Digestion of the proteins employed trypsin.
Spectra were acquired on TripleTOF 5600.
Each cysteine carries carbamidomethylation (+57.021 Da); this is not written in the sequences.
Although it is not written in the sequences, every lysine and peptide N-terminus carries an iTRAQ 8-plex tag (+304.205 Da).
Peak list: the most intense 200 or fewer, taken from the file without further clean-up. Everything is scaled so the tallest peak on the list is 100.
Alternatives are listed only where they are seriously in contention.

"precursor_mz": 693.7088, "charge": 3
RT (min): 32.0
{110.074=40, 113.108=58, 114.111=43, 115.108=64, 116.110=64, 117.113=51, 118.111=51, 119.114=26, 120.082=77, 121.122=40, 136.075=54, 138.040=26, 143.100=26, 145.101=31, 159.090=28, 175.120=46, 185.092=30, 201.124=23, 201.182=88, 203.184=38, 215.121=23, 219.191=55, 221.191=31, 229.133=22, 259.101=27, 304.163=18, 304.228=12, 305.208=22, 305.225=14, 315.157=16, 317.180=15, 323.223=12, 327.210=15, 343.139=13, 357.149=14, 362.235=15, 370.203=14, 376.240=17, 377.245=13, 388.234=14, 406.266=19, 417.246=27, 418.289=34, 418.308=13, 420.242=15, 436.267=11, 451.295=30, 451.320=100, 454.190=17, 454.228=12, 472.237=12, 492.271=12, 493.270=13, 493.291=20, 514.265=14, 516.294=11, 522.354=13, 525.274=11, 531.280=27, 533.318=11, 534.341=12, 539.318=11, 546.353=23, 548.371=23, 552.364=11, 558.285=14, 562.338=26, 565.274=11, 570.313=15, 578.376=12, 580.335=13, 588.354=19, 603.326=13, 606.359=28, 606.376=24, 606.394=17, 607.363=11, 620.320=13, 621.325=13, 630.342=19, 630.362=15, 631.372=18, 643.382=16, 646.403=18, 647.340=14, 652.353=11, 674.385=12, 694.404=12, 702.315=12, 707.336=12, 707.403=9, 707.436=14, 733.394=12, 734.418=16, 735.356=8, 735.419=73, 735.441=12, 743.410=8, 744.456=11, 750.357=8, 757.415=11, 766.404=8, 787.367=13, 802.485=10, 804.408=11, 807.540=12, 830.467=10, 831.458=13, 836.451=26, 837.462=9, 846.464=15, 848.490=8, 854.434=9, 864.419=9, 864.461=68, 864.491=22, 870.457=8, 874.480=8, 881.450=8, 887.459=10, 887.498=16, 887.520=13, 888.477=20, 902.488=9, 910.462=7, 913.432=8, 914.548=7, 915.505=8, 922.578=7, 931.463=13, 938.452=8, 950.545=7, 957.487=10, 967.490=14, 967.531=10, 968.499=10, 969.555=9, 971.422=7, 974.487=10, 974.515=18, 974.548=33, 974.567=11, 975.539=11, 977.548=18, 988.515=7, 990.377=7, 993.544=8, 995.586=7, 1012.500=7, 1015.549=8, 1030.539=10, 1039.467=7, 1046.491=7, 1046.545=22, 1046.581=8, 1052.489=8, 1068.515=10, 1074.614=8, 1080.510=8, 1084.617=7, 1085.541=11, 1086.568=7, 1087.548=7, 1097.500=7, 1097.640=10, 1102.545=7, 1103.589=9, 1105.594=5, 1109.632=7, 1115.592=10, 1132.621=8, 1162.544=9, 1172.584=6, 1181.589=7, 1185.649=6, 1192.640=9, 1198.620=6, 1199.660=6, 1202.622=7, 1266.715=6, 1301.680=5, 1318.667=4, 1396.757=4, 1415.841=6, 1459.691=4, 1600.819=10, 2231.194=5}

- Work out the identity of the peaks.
  y1 = 175.120; y2 = 304.163; y3 = 417.246; y4 = 531.280; y5 = 630.362; y7 = 830.467; y8 = 887.498; y9 = 974.515; b1 = 406.266; b2 = 493.291; b3 = 606.376; b4 = 735.419; b5 = 864.461; b6 = 977.548; b7 = 1105.594; b8 = 1192.640; y4-NH3 = 514.265; y8-NH3 = 870.457; y9-NH3 = 957.487; y10-NH3 = 1085.541; y11-NH3 = 1198.620; b3-H2O = 588.354; b5-H2O = 846.464; b10-H2O = 1318.667; a3 = 578.376; reporter ion = 113.108; reporter ion = 114.111; reporter ion = 115.108; reporter ion = 116.110; reporter ion = 117.113; reporter ion = 118.111; reporter ion = 119.114; reporter ion = 121.122

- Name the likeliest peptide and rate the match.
  TSLEELQSGSLVNLER - confident

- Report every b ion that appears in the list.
  b1, b2, b3, b4, b5, b6, b7 and b8.

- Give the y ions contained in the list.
  y1, y2, y3, y4, y5, y7, y8 and y9.

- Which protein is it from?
  Riboflavin synthase (Ahy_B03g066845, A0A445A539), residues 152 to 167; the same sequence is also encoded elsewhere (other genes: 1).

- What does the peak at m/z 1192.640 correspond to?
  The ion at m/z 1192.640 is b8, corresponding to the first 8 residues (TSLEELQS), charge 1+.